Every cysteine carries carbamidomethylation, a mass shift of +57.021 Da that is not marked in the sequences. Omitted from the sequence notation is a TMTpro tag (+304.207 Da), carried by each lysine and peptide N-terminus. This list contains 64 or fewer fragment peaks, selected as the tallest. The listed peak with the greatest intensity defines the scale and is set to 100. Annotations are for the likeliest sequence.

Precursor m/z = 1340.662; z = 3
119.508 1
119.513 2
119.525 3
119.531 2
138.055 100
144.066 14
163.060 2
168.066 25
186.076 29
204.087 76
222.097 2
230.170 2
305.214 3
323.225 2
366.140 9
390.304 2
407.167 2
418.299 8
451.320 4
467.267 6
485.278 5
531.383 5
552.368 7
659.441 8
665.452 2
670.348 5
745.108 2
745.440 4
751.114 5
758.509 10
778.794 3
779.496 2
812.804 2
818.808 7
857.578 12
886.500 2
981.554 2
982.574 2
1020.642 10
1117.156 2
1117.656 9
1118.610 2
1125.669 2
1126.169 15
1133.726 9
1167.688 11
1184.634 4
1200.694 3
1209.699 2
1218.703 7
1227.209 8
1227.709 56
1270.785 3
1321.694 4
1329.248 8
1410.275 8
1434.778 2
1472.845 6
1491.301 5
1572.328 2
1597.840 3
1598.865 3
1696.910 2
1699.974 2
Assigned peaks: 451.320: y1 +K; 552.368: y2 +T; 665.452: y3 +I; 779.496: y4 +N; 418.299: b1 +L; 531.383: b2 +L; 659.441: b3 +Q; 758.509: b4 +V; 857.578: b5 +V; 1020.642: b6 +Y; 1133.726: b7 +L; 1270.785: b8 +H; 390.304: a1; 138.055: ox HexNAc fragment; 144.066: ox HexNAc fragment; 168.066: ox HexNAc-2H2O; 186.076: ox HexNAc-H2O; 204.087: ox HexNAc; 366.140: ox HexHexNAc; 1125.669: Y0^2; 1227.209: Y1^2; 305.214: tag ion
Possible peptides:
#1 LLQVVYLHSNNITK, glycosylated (about 1769 Da of glycan, composition uncertain), taking the precursor as the M+1 isotope peak, probability 0.90
Neutral mass: 4018.964 Da

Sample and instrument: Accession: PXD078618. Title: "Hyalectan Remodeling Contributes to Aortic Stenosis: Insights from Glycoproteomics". The sample was prepared from Homo sapiens. Recorded for this sample: material: aortic valve leaflet; extract: guanidine HCl extract, glycopeptide enriched (HILIC-Z); multiplexed groups: control valve, noncalcified and calcified regions of diseased valve, pooled reference. The proteins underwent trypsin digestion. The mass spectrometer used was Orbitrap Ascend, with HCD as the fragmentation method.